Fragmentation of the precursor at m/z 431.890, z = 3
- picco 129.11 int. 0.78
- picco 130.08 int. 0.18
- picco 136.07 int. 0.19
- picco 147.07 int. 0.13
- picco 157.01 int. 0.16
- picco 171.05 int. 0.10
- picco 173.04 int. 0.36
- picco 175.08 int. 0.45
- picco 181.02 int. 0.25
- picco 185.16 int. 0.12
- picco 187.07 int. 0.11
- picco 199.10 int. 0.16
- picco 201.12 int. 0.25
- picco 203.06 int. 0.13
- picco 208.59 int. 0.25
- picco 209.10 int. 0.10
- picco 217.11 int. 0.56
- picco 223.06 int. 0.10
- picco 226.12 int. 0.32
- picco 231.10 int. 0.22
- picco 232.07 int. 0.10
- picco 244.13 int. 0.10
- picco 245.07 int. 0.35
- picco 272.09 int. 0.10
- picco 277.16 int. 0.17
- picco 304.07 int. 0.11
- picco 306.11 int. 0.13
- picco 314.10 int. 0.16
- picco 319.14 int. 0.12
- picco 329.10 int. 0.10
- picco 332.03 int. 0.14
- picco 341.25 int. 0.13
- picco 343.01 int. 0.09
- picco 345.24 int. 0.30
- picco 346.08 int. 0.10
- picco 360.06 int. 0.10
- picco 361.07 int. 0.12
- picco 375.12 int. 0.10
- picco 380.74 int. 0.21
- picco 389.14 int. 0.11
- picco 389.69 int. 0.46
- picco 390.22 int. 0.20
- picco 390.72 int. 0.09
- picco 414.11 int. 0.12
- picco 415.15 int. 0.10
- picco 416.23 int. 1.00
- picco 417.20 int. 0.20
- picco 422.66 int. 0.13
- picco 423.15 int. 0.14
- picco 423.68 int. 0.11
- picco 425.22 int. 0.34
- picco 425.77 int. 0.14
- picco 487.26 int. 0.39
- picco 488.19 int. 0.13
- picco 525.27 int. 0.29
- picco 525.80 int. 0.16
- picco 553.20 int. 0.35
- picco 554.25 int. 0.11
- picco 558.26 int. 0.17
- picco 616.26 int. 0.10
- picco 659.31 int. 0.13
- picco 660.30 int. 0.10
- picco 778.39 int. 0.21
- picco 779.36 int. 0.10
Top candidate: DESLAPKHPGSR (prob. 0.99)
Mods: none; Cleavages seen: 9 of 11; Measured neutral mass: 1292.648 Da
Peak assignments:
- y1, 175.08
- y3, 319.14
- y4, 416.23
- y5, 553.20
- y6++, 341.25
- y7, 778.39
- y7++, 389.69
- y8++, 425.22
- y10++, 525.27
- b2, 245.07
- b3, 332.03
- y2-H2O, 244.13
- b3-H2O, 314.10
- a2, 217.11
- a3, 304.07
- y4 isotope, 417.20
- y5 isotope, 554.25
- y7 isotope, 779.36

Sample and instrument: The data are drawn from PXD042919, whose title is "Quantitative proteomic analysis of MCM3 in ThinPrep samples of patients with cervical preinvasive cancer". Sample species: Homo sapiens. Experimental condition: material: cervical cytology cells (ThinPrep liquid-based sample); method: Orbitrap Fusion Lumos, DDA. The proteins were cleaved with trypsin. Expect fragment mass errors of up to 0.5 m/z.